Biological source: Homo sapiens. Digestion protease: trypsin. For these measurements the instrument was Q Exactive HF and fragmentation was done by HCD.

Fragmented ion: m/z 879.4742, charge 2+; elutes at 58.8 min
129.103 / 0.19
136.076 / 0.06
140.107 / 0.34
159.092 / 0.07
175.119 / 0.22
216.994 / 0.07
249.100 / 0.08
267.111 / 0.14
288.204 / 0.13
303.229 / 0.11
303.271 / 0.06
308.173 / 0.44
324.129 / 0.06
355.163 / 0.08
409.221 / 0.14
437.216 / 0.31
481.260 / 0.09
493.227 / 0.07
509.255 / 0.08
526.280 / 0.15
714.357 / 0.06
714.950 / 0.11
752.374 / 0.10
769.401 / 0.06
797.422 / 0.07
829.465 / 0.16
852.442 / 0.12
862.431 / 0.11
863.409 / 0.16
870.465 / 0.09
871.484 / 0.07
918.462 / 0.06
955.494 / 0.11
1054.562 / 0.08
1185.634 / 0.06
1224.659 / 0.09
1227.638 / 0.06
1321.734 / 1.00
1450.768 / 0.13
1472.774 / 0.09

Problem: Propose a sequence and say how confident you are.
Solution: LGHEPGLVQLVNYYR
Conf.: almost certain, 99%

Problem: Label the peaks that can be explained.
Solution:
136.076  imm Y
175.119  y1
249.100  int. HE-H2O
267.111  int. HE
308.173  b3
324.129  int. GHE
409.221  a4
437.216  b4
714.357  y5
870.465  p-H2O^2+
955.494  y7
1054.562  y8
1224.659  y10
1321.734  y11
1450.768  y12

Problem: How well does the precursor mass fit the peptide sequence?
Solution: The m/z calculates to 879.4703, so the error is +4.4 ppm.

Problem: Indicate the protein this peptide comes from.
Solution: Tubulin--tyrosine ligase (TTL, Q8NG68), residues 52 to 66.

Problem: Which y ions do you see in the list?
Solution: y1, y5, y7, y8, y10, y11 and y12.